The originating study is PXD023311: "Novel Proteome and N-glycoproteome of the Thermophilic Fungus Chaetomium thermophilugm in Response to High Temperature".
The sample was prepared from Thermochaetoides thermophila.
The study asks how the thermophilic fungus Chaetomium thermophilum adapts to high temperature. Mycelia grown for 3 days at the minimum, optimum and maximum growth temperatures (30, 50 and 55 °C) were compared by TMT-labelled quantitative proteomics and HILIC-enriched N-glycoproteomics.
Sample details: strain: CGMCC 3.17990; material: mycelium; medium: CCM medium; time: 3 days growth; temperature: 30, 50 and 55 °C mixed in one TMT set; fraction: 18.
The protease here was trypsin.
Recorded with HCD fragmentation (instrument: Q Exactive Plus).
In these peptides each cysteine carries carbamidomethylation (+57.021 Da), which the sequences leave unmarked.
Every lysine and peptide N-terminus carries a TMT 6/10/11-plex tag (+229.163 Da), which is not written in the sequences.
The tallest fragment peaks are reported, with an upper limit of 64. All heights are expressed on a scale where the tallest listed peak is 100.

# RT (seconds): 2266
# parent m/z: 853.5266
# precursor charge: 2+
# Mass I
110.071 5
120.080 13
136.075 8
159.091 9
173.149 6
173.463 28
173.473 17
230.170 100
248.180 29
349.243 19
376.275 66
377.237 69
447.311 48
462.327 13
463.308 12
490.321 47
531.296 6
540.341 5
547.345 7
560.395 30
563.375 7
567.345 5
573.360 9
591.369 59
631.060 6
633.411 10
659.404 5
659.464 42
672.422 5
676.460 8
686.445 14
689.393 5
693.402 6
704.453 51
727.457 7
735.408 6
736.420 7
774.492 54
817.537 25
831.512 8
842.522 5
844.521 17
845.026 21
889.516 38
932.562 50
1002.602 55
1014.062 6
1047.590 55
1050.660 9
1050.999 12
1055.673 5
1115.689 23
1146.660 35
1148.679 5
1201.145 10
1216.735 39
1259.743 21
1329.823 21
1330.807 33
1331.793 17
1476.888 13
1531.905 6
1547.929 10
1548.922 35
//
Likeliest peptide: FLTILN(+0.98)DVLAK, probability 99%
Elemental formula: C75[13C]8H138N14[15N]2O21
Explained intensity: 74%
Cleavages seen: 10 of 10
Species: Chaetomium thermophilum
Order taken from the database: none
Interpreted peaks: imm(F) (120.080), tag ion (230.170), a1 (349.243), y1 (376.275), b1 (377.237), y2 (447.311), a2 (462.327), b2 (490.321), y3 (560.395), a3 (563.375), b3-H2O (573.360), b3 (591.369), y4 (659.464), a4 (676.460), b4-H2O (686.445), b4 (704.453), y5 (774.492), b5 (817.537), parent-H2O++ (844.521), parent-H2O++ M+1 (845.026), y6 (889.516), b6 (932.562), y7 (1002.602), b7 (1047.590), y8 (1115.689), b8 (1146.660), y9 (1216.735), b9 (1259.743), y10 (1329.823)